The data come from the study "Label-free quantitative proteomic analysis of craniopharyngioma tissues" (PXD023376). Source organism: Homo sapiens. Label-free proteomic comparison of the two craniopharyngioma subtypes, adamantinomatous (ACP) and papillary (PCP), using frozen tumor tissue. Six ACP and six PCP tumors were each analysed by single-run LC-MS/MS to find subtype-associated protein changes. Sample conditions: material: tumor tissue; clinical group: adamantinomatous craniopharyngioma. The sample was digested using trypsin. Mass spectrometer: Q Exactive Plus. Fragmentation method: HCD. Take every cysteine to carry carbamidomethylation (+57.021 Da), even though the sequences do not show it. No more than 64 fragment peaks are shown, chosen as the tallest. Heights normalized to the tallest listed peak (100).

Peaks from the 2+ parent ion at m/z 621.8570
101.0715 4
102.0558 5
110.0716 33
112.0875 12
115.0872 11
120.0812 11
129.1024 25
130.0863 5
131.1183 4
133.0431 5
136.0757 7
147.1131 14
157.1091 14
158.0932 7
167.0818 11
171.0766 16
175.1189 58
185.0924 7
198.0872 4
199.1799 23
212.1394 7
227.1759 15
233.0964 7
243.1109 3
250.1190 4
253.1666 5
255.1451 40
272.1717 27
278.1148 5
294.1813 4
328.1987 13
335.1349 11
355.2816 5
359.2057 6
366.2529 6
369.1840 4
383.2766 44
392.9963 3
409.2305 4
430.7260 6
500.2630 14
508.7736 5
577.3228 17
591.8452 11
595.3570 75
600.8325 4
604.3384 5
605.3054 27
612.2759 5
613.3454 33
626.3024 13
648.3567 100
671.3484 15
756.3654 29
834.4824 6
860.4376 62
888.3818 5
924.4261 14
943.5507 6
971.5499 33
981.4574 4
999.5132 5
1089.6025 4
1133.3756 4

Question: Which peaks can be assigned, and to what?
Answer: y1 +R 175.1189, y2 +P 272.1717, y3 +H 409.2305, y5 +PA 577.3228, y6 +A 648.3567, y8 +PD 860.4376, y8++ 430.7260, y9++ +R 508.7736, b2 +LL 227.1759, b3 +R 383.2766, b5 +PD 595.3570, b8 +APA 834.4824, b9 +H 971.5499, y1-H2O 157.1091, y1-NH3 158.0932, y2-NH3 255.1451, y9-NH3 999.5132, y9-NH3++ 500.2630, b3-NH3 366.2529, a2 199.1799, a3 355.2816, a9 943.5507, precursor-NH3++ 613.3454, immonium H 110.0716, immonium R-NH3 112.0875

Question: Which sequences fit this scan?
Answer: LLRPDAPAHPR
ID confidence: secure, 99%

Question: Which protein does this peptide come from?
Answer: Cryptic family protein 1B (CFC1B, P0CG36), residues 190 to 200; it is shared, with other genes numbering 1.

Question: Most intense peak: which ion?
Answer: Ion y6 is the peak at m/z 648.3567: the last 6 residues (APAHPR), charge 1+.

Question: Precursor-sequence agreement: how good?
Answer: Calculated m/z 621.8569 implies an error of +0.1 ppm.